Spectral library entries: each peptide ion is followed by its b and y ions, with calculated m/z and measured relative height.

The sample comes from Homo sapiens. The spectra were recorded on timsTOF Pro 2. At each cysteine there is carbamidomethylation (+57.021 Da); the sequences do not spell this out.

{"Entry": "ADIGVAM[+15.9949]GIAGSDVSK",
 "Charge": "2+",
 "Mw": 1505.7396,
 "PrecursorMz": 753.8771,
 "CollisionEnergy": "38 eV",
 "ms2": {"234.145": [321, "y(2)"],"357.177": [375, "b(4)"],"456.245": [410, "b(5)"],"592.294": [928, "y(6)"],"663.331": [731, "y(7)"],"776.415": [161, "y(8)"],"972.482": [999, "b(11)"],"980.472": [856, "y(10)"],"1051.509": [749, "y(11)"],"1207.599": [892, "y(13)"],"1273.609": [696, "b(14)"]}}

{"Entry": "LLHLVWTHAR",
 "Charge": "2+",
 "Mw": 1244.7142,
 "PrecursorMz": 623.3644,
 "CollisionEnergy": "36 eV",
 "ms2": {"246.156": [612, "y(2)"],"364.234": [986, "b(3)"],"383.215": [237, "y(3)"],"477.318": [974, "b(4)"],"484.263": [362, "y(4)"],"576.387": [250, "b(5)"],"670.342": [375, "y(5)"],"762.466": [150, "b(6)"],"769.410": [999, "y(6)"],"882.494": [662, "y(7)"],"1019.553": [112, "y(8)"]}}

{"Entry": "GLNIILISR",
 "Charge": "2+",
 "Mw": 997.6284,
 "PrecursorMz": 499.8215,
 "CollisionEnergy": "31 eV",
 "ms2": {"285.156": [420, "b(3)"],"375.235": [362, "y(3)"],"398.240": [181, "b(4)"],"488.319": [999, "y(4)"],"511.324": [239, "b(5)"],"601.403": [919, "y(5)"],"714.487": [362, "y(6)"],"828.530": [680, "y(7)"]}}